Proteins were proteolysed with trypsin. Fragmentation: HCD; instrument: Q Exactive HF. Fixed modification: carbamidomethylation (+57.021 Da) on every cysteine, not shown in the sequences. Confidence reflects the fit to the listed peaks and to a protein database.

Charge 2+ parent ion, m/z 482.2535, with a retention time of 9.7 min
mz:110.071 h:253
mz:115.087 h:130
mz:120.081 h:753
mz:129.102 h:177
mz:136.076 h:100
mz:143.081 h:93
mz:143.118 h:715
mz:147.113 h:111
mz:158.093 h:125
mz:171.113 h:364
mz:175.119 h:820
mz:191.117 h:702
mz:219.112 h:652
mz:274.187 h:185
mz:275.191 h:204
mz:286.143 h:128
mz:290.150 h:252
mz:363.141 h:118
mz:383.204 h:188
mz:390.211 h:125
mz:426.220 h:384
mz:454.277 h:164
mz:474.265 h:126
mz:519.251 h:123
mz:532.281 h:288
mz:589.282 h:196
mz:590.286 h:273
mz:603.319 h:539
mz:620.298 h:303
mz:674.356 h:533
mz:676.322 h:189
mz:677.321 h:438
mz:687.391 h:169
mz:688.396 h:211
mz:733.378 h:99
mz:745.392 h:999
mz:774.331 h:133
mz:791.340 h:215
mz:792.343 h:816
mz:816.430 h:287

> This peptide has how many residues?
9 amino acid residues.

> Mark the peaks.
175.119: y1 +R | 532.281: y4 +TQQ | 603.319: y5 +A | 674.356: y6 +A | 745.392: y7 +A | 816.430: y8 +A | 219.112: b2 +FA | 290.150: b3 +A | 158.093: y1-NH3 | 191.117: a2 | 115.087: internal AA-CO | 143.081: internal AA | 120.081: imm. F

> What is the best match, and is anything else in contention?
FAAAATQQR (0.99)

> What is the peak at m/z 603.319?
Identity of m/z 603.319: y5 - the last 5 residues (ATQQR), charge 1+.

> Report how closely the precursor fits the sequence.
From the calculated m/z, 482.2540, an error of -1.0 ppm follows.